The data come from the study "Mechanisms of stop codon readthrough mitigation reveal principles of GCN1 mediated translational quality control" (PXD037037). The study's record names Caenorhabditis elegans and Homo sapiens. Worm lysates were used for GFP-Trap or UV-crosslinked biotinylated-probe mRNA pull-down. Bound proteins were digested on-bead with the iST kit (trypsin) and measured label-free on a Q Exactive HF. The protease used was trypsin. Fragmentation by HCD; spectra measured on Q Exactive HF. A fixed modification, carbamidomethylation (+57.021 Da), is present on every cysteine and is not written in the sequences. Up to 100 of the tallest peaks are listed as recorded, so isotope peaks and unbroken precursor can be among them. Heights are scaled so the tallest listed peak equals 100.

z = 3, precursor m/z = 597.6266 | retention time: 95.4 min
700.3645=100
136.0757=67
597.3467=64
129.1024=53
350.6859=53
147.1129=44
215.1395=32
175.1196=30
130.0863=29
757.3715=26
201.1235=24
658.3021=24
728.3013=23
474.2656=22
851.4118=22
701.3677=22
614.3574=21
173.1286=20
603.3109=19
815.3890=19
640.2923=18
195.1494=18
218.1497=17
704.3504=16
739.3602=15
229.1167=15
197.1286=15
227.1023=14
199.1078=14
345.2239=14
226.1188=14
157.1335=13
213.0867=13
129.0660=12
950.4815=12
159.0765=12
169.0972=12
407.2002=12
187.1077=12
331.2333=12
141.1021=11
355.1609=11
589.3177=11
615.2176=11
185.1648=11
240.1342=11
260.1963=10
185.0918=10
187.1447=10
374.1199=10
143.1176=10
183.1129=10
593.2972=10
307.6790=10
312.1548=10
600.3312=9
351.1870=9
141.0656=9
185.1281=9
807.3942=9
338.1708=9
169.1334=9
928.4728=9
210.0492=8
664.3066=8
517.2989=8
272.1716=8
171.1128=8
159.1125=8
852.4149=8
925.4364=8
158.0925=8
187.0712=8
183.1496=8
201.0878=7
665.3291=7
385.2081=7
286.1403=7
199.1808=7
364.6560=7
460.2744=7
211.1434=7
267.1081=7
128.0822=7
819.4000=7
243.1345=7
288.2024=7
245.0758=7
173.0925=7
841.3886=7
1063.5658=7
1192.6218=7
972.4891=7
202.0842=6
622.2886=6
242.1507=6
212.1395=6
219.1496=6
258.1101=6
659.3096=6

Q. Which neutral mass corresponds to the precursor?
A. 1789.858 Da; that is (m/z − 1.00728) times 3.

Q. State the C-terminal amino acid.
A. It is lysine (K).

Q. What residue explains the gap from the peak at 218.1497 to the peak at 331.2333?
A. The distance between the peaks is 113.0836, which fits the residue mass of leucine or isoleucine (L/I), 113.0841.

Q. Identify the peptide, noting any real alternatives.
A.
1) ISNM[+15.9949]HELVFDEELAK	0.99

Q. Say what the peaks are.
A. 129.1024 (y1-H2O), 130.0863 (y1-NH3), 147.1129 (y1), 173.1286 (a2), 183.1129 (b2-H2O), 201.1235 (b2), 218.1497 (y2), 331.2333 (y3), 364.6560 (b6 2+), 460.2744 (y4), 589.3177 (y5), 664.3066 (b6-CH4SO), 665.3291 (y11 2+), 704.3504 (y6), 728.3013 (b6), 841.3886 (b7), 851.4118 (y7), 852.4149 (y7 isotope), 950.4815 (y8), 1063.5658 (y9), 1192.6218 (y10)

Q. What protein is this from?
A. SCP domain-containing protein (CELE_Y105C5B.17, Q9NAM4, Caenorhabditis elegans), residues 49 to 63.

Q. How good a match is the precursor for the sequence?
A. The error is +1.3 ppm, given a calculated m/z of 597.6258.

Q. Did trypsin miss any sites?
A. Zero.

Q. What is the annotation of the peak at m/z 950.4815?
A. m/z 950.4815 = y8; the last 8 residues (VFDEELAK), charge 1+.